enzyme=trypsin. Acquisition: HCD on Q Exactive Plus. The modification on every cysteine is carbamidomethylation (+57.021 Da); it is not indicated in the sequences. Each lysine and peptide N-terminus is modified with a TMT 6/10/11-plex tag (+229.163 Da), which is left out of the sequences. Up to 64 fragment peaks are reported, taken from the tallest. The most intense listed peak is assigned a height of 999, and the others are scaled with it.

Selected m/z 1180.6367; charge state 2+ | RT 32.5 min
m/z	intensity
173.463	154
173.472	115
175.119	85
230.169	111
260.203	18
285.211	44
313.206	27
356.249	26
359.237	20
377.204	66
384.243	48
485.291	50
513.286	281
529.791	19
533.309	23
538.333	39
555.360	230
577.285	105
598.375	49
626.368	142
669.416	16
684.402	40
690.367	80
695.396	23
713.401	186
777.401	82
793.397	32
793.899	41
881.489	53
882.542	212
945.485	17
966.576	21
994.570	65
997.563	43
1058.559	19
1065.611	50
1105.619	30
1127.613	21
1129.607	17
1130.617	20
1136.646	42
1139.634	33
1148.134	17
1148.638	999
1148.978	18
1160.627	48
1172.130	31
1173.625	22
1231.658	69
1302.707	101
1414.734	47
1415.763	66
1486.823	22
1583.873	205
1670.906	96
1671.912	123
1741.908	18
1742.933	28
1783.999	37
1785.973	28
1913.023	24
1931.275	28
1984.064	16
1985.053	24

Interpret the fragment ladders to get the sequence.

Since the precursor at m/z 1180.6367 has charge 2+, its neutral mass is 2359.259 Da.

y ladder as read from the C-terminus, with water plus a proton (19.018) as the base:
y1 175.119: +156.101 = R
y3 359.237: +184.118 = a gap that fits A + L/I (order open)
y5 555.360: +196.123 = a gap that fits P + V (order open)
y6 684.402: +129.042 = E
y8 882.542: +198.140 = a gap consistent with V + V
y9 997.563: +115.021 = D
y10 1160.627: +163.064 = Y
y11 1231.658: +71.031 = A
y12 1302.707: +71.049 = A
y14 1486.823: +184.116 = a gap that fits A + L/I (order open)
y15 1583.873: +97.050 = P
y16 1670.906: +87.033 = S
y17 1783.999: +113.093 = L/I
y18 1913.023: +129.024 = E
y19 1984.064: +71.041 = A
Subtracting the last y ion from MH+: 376.20 = M(+15.99) with the terminal +229.16

b series, read from the N-terminus, starting from a proton (1.007):
b1 377.204: +376.197 = M(+15.99) with the terminal +229.16
b3 577.285: +200.081 = a gap that fits A + E (order open)
b4 690.367: +113.082 = L/I
b5 777.401: +87.034 = S
b7 945.485: +168.084 = a gap that fits A + P (order open)
b8 1058.559: +113.074 = L/I
b9 1129.607: +71.048 = A

From b 945.485, y 1486.823 and the neutral mass: 71.03 = A

Result: M[+15.9949]AELSPALAAYD[198.140]E[196.123][184.118]R, incomplete where a mass is shown. Leu and Ile weigh the same, so both are written L.

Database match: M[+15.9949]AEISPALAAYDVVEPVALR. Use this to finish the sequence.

198.140: VV, 198.137 by calculation
196.123: PV, 196.121 by calculation
184.118: AL, 184.121 by calculation
Total: 2359.266 Da calculated, 2359.259 Da from the precursor.

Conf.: firm
Fragment ions: 1148.638 p-64^2, 513.286 b3-64, 555.360 y5, 882.542 y8, 1583.873 y15, 713.401 b5-64, 626.368 b4-64, 1671.912 y16 iso1, 230.169 cleaved tag, 577.285 b3, 1302.707 y12, 1670.906 y16, 175.119 y1, 777.401 b5, 690.367 b4, 1231.658 y11, 377.204 b1, 994.570 b8-64, 881.489 b7-64, 1065.611 b9-64, 1160.627 y10, 384.243 b2-64, 1414.734 b12-64, 997.563 y9, 1136.646 b10-64, 684.402 y6, 538.333 y5-17, 1783.999 y17, 1172.130 p-17^2, 1913.023 y18, 1985.053 y19 iso1, 1486.823 y14, 1130.617 b9 iso1, 359.237 y3, 1058.559 b8, 1741.908 b15-64, 1129.607 b9, 945.485 b7, 1984.064 y19